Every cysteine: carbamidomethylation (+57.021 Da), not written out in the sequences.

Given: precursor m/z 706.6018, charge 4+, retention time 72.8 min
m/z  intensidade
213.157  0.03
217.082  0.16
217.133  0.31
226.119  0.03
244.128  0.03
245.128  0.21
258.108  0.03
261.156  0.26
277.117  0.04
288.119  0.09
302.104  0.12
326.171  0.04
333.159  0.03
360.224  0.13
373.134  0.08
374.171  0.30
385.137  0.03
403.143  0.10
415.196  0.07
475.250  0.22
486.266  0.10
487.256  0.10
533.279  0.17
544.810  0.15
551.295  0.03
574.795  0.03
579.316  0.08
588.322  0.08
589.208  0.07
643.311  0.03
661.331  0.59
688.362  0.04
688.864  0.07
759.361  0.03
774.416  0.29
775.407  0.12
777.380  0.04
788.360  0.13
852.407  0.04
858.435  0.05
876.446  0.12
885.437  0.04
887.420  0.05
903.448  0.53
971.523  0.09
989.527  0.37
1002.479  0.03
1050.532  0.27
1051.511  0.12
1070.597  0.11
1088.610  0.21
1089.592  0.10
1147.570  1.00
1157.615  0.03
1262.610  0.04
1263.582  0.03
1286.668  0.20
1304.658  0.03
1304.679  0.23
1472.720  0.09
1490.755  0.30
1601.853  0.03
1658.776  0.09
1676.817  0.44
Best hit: EGVKHPEVLVSEADADPFEIWDVNK - almost certain
Modified residues: none
Chemical formula: C127H191N31O42
Monoisotopic mass: 2822.3763 Da
Matched intensity: 90%
Protein match: Uncharacterized protein (SMACR_06411, A0A8S8ZEP7)
Position in protein: 323-347
Species: Sordaria macrospora
Measured neutral mass: 2822.378 Da
Stretches of unproven order: E1-H5, P6-E7, N24-K25
Ions assigned:
internal-SE: 217.082
internal-PF-CO: 217.133
y2-NH3: 244.128
internal-PF: 245.128
internal-ADA: 258.108
y2: 261.156
internal-FE: 277.117
internal-SEA: 288.119
internal-PEV: 326.171
y3: 360.224
internal-ADAD: 373.134
internal-PFE: 374.171
internal-SEAD: 403.143
internal-IWD: 415.196
y4: 475.250
b9-H2O^2: 486.266
internal-PFEI: 487.256
b5-H2O: 533.279
b10^2: 544.810
b5: 551.295
b11-H2O^2: 579.316
b11^2: 588.322
y5-H2O: 643.311
y5: 661.331
b13^2: 688.362
y6: 774.416
b7: 777.380
internal-PFEIWD: 788.360
b8-H2O: 858.435
b8: 876.446
y7-H2O: 885.437
b17^2: 887.420
y7: 903.448
b9-H2O: 971.523
b9: 989.527
y8: 1050.532
b10-H2O: 1070.597
b10: 1088.610
y9: 1147.570
b11-H2O: 1157.615
y10: 1262.610
b12-H2O: 1286.668
b12: 1304.679
b14-H2O: 1472.720
b14: 1490.755
b16-H2O: 1658.776
b16: 1676.817

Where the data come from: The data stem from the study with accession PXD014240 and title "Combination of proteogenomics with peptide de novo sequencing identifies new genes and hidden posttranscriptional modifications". Sample origin: Sordaria macrospora. The sample: strain: R19027 (wild type); genotype: wild type; genome: PRJNA391581; material: mycelium; time: 7 days; medium: BMM liquid medium; method: trypsin digestion, pH 8. The enzyme used for digestion was trypsin.